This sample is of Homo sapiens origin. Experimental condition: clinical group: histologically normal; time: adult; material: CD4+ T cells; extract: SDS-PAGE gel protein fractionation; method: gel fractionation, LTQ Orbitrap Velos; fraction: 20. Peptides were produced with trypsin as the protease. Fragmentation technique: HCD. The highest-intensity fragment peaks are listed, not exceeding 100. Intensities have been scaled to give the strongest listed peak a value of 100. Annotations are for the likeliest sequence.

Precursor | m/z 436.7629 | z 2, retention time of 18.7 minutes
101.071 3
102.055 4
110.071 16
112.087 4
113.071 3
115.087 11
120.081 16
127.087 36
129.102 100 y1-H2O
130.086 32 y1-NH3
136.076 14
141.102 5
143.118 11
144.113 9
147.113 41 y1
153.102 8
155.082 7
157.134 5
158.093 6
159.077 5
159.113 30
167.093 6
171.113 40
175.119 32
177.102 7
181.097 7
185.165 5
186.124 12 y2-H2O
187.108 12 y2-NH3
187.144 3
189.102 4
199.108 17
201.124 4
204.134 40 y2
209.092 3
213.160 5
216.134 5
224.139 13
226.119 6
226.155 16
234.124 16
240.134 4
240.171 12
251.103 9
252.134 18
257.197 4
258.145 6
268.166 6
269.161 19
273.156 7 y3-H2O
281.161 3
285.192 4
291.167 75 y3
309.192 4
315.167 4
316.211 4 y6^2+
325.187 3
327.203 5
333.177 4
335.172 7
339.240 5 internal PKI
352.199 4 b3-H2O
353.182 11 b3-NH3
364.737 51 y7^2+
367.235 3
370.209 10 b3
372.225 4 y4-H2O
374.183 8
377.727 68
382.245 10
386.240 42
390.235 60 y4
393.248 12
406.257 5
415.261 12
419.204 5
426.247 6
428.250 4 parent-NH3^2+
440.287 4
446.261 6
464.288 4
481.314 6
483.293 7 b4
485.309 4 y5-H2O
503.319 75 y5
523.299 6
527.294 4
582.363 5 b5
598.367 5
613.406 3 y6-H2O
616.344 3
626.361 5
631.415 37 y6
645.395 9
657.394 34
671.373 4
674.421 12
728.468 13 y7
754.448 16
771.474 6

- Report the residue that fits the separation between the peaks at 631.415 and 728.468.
  Difference 97.053, in line with proline (P) (residue mass 97.053).

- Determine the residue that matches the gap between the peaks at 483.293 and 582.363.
  Gap 99.070: valine (V), residue mass 99.068.

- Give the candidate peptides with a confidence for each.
  [+43.0058]-TPKIVSGK
Reliability: very strong, 99%

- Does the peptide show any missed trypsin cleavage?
  Count: 1. Location: after K3.